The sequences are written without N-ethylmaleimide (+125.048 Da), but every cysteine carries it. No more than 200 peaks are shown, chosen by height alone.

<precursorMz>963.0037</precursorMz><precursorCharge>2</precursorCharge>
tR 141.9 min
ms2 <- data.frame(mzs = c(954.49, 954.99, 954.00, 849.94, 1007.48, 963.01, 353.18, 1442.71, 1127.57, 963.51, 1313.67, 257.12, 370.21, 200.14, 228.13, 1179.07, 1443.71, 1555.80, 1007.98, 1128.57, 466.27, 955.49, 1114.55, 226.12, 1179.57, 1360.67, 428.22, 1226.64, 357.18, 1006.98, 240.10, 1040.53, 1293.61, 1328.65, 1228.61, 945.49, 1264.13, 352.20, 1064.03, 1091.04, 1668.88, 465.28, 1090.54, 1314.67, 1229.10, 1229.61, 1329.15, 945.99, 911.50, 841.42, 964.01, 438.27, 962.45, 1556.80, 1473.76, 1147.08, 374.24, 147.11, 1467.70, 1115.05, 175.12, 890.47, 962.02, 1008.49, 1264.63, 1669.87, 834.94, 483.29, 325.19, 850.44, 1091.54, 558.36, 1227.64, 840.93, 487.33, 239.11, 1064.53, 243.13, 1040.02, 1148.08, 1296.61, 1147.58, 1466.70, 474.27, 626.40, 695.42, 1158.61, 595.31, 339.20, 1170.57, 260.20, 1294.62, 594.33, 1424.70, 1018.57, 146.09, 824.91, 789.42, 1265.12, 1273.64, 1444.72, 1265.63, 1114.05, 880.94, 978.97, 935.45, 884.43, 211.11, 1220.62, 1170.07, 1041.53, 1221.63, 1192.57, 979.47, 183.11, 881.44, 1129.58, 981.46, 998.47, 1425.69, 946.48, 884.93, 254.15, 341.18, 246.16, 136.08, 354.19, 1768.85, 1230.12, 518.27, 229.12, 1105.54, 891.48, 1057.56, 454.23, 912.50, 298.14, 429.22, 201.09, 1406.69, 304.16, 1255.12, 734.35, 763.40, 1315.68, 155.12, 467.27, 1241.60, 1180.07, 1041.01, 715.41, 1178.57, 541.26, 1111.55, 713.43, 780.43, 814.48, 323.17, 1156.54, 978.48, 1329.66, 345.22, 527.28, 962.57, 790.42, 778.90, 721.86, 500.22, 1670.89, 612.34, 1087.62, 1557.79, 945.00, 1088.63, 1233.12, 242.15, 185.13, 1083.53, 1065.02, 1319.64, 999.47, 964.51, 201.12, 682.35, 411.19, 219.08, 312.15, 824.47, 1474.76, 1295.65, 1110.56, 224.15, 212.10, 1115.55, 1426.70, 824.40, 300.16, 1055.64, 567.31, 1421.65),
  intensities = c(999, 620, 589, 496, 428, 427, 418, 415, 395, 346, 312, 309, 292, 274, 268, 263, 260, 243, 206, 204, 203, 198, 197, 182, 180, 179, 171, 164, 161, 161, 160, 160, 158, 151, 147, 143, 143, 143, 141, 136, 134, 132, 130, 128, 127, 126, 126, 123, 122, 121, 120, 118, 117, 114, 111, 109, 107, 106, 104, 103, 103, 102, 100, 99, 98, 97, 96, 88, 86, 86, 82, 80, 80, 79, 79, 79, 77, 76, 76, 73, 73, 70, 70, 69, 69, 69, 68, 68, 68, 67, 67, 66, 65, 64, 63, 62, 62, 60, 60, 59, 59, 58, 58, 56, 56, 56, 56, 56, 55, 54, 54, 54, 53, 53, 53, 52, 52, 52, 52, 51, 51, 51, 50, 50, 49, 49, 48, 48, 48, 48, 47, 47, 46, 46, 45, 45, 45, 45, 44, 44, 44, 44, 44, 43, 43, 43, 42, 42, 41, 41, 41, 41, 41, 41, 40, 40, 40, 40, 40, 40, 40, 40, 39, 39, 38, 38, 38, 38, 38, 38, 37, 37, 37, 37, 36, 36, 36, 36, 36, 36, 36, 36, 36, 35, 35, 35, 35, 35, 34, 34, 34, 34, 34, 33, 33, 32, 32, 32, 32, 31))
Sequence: QQLIESVSESEHALNLK (99%)
Monoisotopic mass: 1923.9902 Da
Error: +1.4 ppm
Backbone bonds with an ion: 14 of 16
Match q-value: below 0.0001
Fragment annotation: y1 at 147.11; y2 at 260.20; y3 at 374.24; y4 at 487.33; y5 at 558.36; y6 at 695.42; y7 at 824.47; y8 at 911.50; y10 at 1127.57; y11 at 1226.64; y12 at 1313.67; y13 at 1442.71; y13^2+ at 721.86; y14 at 1555.80; y15 at 1668.88; y15^2+ at 834.94; b2 at 257.12; b3 at 370.21; b4 at 483.29; b5 at 612.34; y12-18 at 1295.65; y13-18 at 1424.70; b2-18 at 239.11; b2-17 at 240.10; b3-18 at 352.20; b3-17 at 353.18; b4-18 at 465.28; b4-17 at 466.27; b5-18 at 594.33; b5-17 at 595.31; b6-17 at 682.35; b7-18 at 780.43; b10-18 at 1083.53; b13-17 at 1421.65; b15-18^2+ at 824.40; b16-18^2+ at 880.94; prec-18^2+ at 954.00; prec-17^2+ at 954.49; prec^2+ at 963.01; int. AL at 185.13; int. LN-28 at 200.14; int. LN at 228.13; int. QL at 242.15; int. IE at 243.13; b3-17 isotope at 354.19; b4-17 isotope at 467.27; b16-18^2+ isotope at 881.44; y8 isotope at 912.50; prec-17^2+ isotope at 954.99; prec-17^2+ 2nd isotope at 955.49; prec^2+ isotope at 963.51; prec^2+ 2nd isotope at 964.01; prec^2+ 3rd isotope at 964.51; y10 isotope at 1128.57; y10 2nd isotope at 1129.58; y11 isotope at 1227.64; y12 isotope at 1314.67; y12 2nd isotope at 1315.68; y13 isotope at 1443.71; y13 2nd isotope at 1444.72; y14 isotope at 1556.80; y15 isotope at 1669.87

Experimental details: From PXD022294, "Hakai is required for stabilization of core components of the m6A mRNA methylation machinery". Biological source: Drosophila melanogaster. Sample details: strain: S2R+; material: cells; genotype: control knockdown (lacZ dsRNA). Digestion enzyme: trypsin. Acquired on Q Exactive Plus with HCD.